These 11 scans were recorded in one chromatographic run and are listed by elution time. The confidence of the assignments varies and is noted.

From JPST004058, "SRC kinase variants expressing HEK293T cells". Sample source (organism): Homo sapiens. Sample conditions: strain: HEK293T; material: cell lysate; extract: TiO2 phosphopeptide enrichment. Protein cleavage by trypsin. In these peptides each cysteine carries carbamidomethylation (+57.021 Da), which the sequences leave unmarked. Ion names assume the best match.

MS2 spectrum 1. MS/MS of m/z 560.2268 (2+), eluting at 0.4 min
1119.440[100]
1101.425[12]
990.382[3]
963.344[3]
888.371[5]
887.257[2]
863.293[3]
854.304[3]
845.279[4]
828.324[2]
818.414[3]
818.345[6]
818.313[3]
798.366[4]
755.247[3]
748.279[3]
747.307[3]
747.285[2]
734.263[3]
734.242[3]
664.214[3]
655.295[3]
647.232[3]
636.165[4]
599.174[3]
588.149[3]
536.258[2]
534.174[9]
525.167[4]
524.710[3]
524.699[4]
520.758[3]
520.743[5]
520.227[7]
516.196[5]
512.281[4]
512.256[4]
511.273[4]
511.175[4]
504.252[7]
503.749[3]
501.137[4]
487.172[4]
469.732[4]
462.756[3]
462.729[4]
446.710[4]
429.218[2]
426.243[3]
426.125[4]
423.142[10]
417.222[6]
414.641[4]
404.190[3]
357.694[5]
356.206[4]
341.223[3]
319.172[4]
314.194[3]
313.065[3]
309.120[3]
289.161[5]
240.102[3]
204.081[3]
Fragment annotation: no ion series assigned
Shortlist: no confident match

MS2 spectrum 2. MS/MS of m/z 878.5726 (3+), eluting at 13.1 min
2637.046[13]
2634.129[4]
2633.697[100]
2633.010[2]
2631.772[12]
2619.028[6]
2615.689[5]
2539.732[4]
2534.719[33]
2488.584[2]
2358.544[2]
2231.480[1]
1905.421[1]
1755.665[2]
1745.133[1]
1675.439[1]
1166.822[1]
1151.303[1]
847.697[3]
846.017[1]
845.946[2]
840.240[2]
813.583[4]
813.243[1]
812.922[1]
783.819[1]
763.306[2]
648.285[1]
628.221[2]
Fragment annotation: no ion series assigned
Shortlist: unidentified

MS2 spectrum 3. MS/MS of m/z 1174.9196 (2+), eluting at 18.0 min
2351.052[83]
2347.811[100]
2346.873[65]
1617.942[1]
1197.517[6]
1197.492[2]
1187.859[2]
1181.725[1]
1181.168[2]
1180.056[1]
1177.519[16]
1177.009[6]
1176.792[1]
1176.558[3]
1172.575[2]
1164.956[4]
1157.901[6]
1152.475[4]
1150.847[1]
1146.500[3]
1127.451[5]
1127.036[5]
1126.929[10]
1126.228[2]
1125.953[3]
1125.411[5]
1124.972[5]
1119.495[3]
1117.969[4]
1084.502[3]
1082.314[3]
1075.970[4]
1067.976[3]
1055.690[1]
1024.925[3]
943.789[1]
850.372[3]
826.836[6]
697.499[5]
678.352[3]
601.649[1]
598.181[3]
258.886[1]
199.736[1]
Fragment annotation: no ion series assigned
Shortlist: no reliable match

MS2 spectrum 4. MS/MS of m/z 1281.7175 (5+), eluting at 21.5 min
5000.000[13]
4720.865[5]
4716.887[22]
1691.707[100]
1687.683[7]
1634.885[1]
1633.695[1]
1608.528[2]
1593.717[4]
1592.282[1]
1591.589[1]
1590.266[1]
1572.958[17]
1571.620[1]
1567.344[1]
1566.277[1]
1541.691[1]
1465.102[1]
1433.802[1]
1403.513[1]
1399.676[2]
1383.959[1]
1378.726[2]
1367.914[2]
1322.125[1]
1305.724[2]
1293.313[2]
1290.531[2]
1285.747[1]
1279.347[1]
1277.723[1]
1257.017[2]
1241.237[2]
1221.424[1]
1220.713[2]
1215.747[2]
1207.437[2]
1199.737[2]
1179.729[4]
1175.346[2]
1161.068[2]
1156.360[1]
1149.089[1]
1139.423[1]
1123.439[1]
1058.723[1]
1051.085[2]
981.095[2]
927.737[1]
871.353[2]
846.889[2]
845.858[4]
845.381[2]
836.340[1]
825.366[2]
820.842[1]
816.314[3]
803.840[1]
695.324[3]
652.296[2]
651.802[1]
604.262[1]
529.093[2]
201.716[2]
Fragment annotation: no ion series assigned
Shortlist: no confident match

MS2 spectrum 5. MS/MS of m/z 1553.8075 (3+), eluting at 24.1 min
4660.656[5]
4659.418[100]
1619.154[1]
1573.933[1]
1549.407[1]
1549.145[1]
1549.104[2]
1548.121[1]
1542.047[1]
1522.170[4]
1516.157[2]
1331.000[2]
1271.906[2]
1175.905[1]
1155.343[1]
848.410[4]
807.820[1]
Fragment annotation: no ion series assigned
Shortlist: unassigned

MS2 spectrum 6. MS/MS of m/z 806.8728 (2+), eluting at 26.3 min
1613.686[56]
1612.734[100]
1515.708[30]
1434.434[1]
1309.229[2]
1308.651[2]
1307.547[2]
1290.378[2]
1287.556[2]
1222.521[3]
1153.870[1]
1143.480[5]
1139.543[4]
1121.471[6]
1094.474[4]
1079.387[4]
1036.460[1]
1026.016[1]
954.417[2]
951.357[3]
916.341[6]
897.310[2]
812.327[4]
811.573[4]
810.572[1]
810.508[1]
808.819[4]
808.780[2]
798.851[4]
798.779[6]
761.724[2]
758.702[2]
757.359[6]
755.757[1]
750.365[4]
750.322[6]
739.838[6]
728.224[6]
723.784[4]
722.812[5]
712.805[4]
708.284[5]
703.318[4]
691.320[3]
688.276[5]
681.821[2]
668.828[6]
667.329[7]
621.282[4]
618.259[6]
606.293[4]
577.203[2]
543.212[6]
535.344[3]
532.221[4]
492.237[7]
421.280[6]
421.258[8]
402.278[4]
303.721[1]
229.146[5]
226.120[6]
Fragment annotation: no ion series assigned
Shortlist: not identified

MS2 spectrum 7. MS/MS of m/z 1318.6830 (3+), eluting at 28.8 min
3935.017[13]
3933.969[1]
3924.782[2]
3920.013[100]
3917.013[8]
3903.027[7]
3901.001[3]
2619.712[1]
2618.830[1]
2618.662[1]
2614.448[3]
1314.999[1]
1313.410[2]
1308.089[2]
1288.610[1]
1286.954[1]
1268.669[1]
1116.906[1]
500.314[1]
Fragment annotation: no ion series assigned
Shortlist: no reliable match

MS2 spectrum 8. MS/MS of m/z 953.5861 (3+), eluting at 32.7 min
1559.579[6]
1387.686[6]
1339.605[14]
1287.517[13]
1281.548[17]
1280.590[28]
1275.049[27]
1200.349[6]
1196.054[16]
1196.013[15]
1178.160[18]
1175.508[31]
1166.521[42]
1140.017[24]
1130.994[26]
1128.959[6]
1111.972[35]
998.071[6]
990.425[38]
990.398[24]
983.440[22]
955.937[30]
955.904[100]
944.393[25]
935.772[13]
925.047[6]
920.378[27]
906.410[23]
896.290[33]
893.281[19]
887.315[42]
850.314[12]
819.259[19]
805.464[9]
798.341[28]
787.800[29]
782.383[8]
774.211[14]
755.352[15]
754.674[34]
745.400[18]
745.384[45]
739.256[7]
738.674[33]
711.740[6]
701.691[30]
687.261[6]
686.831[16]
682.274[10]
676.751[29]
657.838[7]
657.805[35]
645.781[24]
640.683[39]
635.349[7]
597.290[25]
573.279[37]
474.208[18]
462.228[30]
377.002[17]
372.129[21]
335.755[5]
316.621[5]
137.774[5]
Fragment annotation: no ion series assigned
Shortlist: no confident match

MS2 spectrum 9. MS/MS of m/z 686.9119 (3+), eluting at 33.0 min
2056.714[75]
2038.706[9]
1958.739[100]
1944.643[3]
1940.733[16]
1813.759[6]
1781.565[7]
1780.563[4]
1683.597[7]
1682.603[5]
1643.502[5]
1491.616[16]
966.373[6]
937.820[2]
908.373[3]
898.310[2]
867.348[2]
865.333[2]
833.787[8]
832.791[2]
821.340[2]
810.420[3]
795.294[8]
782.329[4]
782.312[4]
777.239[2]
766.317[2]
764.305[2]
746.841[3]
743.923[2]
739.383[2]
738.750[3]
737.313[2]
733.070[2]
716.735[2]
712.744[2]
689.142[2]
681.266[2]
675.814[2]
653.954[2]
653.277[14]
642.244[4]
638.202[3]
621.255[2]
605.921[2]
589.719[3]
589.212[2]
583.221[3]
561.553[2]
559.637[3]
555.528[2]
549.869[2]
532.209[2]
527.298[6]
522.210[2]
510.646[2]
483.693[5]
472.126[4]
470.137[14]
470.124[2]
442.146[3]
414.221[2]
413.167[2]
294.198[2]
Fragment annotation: no ion series assigned
Shortlist: none found

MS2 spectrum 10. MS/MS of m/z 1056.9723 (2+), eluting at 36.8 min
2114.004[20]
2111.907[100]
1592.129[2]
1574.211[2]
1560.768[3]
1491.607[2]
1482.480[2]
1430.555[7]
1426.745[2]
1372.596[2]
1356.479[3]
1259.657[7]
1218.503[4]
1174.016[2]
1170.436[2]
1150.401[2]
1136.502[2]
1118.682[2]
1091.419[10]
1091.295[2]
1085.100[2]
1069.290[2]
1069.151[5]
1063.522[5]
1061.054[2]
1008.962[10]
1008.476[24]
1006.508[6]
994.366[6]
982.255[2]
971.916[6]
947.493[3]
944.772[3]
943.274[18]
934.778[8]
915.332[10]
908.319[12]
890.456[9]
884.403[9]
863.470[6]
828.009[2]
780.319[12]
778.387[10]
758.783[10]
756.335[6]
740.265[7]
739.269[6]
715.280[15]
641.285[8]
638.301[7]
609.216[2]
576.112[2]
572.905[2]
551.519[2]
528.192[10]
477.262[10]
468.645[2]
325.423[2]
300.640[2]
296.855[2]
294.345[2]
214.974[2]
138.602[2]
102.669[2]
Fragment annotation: 477.26 -> y4+ | 528.19 -> b5-H3PO4+ | 641.29 -> b6-H3PO4+ | 739.27 -> b6+ | 778.39 -> y7+ | 1006.51 -> y9+ | 1259.66 -> y12+
Shortlist:
#1 S(ph)LDDDLDGVPLDATEDSKK (prob. 70%)

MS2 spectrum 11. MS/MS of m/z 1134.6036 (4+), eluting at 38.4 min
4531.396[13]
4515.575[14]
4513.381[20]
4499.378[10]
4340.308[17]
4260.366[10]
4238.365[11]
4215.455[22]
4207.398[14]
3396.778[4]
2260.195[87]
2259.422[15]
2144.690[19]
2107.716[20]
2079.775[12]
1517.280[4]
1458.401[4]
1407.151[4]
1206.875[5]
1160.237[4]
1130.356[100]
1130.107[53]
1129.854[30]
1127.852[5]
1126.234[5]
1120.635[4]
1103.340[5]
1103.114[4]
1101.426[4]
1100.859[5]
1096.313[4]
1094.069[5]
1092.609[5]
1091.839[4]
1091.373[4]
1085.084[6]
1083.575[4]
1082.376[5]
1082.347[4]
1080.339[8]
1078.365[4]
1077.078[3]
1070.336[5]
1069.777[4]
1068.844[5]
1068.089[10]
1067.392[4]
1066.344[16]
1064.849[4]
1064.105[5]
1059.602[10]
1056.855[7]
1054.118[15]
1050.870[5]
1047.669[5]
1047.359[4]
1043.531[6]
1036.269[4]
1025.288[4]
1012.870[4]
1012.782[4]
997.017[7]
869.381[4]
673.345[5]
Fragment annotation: no ion series assigned
Shortlist: unidentified